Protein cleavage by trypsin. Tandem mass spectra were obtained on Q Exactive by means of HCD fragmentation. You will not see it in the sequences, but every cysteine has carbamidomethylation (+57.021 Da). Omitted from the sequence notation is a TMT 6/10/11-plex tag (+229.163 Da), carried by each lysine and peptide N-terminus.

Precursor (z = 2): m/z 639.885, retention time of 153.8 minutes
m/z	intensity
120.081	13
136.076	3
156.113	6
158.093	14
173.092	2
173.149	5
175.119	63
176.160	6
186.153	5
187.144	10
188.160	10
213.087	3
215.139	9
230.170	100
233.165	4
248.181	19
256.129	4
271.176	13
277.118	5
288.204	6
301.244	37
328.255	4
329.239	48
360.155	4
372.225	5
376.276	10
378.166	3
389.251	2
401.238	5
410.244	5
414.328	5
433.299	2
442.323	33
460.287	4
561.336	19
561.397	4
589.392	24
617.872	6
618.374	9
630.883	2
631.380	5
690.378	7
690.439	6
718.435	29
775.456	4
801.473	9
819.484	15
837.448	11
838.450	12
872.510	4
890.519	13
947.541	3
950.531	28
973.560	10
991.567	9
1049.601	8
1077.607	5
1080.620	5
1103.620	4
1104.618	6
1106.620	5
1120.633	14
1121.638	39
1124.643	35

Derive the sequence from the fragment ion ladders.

Precursor: m/z 639.885; charge: 2+; neutral mass: 1277.755 Da.

y ions read from the C-terminal end; the starting point is water plus a proton (19.018):
y1 175.119: +156.101 = R
y2 288.204: +113.085 = L/I
y3 389.251: +101.047 = T
y4 460.287: +71.036 = A
y5 561.336: +101.049 = T
y6 690.378: +129.042 = E
y7 837.448: +147.070 = F
y8 950.531: +113.083 = L/I
From the final y ion to the full peptide (MH+): 328.23 = V with the terminal +229.16

For the b series, read from the N-terminus and start from a proton (1.007):
b1 329.239: +328.232 = V with the terminal +229.16
b2 442.323: +113.084 = L/I
b3 589.392: +147.069 = F
b4 718.435: +129.043 = E
b5 819.484: +101.049 = T
b6 890.519: +71.035 = A
b7 991.567: +101.048 = T
Step from the last b ion to MH+ less water: 269.19 = a gap consistent with L/I + R

The matching peptide is VLFETATLR; 1277.755 Da is its calculated mass. Telling L from I takes more than these masses.

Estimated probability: 0.99
Assignments:
immonium F 120.08
y1-NH3 158.09
internal-TA 173.09
y1 175.12
internal-TL-CO 187.14
internal-TL 215.14
whole tag 230.17
y2-NH3 271.18
internal-FE 277.12
y2 288.20
a1 301.24
b1 329.24
internal-FET-H2O 360.16
y3-NH3 372.23
internal-FET 378.17
y3 389.25
a2 414.33
b2 442.32
y4 460.29
y5 561.34
a3 561.40
b3 589.39
p-H2O^2 630.88
y6 690.38
a4 690.44
b4 718.44
b5-H2O 801.47
b5 819.48
y7 837.45
b6-H2O 872.51
b6 890.52
y8 950.53
b7-H2O 973.56
b7 991.57